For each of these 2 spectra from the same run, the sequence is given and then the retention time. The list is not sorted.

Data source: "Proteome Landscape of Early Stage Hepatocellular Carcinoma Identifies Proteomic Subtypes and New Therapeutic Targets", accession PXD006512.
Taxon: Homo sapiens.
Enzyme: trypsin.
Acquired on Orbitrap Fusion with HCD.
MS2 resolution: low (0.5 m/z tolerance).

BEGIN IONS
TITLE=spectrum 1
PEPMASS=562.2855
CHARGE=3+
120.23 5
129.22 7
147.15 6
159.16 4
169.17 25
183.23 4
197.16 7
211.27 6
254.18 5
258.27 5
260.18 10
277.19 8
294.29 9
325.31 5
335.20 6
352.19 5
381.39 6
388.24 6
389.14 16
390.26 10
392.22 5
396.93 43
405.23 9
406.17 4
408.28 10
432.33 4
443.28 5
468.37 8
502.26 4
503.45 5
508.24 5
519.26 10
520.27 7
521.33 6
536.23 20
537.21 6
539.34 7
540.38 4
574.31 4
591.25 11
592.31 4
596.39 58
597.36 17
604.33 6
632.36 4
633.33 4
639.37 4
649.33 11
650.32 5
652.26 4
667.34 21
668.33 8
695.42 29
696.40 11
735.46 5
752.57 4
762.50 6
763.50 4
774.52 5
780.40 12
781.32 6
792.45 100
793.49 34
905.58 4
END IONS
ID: MQEFMILPVGASSFK
Confidence in the match: very strong, 99%
Lower-ranked matches: nothing close
Matched peaks:
y8	792.45
y6	596.39
y8^2+	396.93
y8 iso1	793.49
y7	695.42
b5	667.34
b4	536.23
y6 iso1	597.36
b3	389.14
b6	780.40
b5-H2O or y12^2+	649.33
b2	260.18
b4-NH3	519.26
y2	294.29
b5 iso1	668.33
y4	468.37
y2-NH3	277.19
y5	539.34
b6 iso1	781.32
y3	381.39
b4 iso1	537.21
y1	147.15
y8-H2O	774.52
immonium F	120.23
y9	905.58
Elution time: 69.8 minutes

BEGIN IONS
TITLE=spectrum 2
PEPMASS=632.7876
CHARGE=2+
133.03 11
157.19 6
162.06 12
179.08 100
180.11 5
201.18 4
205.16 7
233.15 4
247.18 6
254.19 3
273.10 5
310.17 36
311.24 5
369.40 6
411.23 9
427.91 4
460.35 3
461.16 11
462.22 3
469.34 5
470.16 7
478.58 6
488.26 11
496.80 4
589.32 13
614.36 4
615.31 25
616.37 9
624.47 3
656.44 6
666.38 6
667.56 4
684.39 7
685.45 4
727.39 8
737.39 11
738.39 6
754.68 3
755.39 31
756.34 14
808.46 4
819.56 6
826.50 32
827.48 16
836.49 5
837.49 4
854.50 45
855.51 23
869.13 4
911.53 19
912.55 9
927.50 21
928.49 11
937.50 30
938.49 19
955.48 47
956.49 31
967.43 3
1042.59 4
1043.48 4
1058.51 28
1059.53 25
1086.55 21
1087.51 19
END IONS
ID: ESDRPVAVTMC(+57.02)
Confidence in the match: very strong, 99%
Lower-ranked matches: nothing close
Matched peaks:
y1	179.08
b9	955.48
b8	854.50
y2	310.17
a8	826.50
b7	755.39
b9 iso1	956.49
b9-H2O	937.50
a10	1058.51
b8 iso1	855.51
a9	927.50
b10	1086.55
b7 iso1	756.34
y1-NH3	162.06
b4	488.26
b7-H2O	737.39
y3	411.23
a7	727.39
b6	684.39
b4-H2O	470.16
a6	656.44
b6-H2O	666.38
b8-H2O	836.49
b6 iso1	685.45
a4	460.35
Elution time: 25.8 minutes